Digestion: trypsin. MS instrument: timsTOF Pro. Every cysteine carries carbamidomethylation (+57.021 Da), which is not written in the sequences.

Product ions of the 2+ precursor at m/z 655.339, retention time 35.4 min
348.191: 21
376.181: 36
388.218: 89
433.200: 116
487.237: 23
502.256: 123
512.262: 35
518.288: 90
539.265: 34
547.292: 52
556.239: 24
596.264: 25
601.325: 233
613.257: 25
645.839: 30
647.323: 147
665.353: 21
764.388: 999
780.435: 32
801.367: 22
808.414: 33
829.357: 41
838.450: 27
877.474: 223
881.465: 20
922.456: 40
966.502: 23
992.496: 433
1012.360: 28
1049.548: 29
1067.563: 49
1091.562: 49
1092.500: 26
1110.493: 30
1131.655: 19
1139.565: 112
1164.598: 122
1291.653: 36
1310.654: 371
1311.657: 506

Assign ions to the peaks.
y4 at 388.218 | y5 at 502.256 | y6 at 601.325 | y7 at 764.388 | y8 at 877.474 | y9 at 992.496 | y10 at 1139.565 | b4 at 433.200 | b7 at 808.414 | b8 at 922.456 | LFD internal at 376.181

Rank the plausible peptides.
GLFDIYVNPSGK
How sure: high